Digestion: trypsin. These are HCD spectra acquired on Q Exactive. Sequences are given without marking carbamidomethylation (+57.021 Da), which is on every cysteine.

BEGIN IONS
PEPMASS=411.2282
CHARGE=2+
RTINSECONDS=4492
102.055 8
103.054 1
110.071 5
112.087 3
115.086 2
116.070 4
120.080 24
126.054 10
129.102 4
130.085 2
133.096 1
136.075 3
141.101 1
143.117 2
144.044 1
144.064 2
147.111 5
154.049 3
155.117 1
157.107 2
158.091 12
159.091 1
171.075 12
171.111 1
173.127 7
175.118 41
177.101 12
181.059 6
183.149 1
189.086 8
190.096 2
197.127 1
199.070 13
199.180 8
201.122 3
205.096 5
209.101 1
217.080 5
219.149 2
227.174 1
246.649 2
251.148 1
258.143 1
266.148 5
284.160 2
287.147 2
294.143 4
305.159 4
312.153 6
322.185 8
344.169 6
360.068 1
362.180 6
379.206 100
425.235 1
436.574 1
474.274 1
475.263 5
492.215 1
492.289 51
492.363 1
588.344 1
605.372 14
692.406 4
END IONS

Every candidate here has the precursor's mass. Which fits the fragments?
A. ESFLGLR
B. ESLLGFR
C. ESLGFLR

B, sequence ESLLGFR. The b and y ion matches total 4 for A, 8 for B and 6 for C.

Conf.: 99%
Fragment matches:
175.12 → y1
322.19 → y2
379.21 → y3
492.29 → y4
246.65 → y4++
605.37 → y5
692.41 → y6
217.08 → b2
157.11 → y1-H2O
158.09 → y1-NH3
305.16 → y2-NH3
362.18 → y3-NH3
475.26 → y4-NH3
588.34 → y5-NH3
199.07 → b2-H2O
312.15 → b3-H2O
425.24 → b4-H2O
102.06 → a1
189.09 → a2
143.12 → internal LG-CO
171.11 → internal LG
173.13 → internal SL-CO
177.10 → internal GF-CO
199.18 → internal LL-CO
201.12 → internal SL
205.10 → internal GF
227.17 → internal LL
112.09 → immonium R-NH3
120.08 → immonium F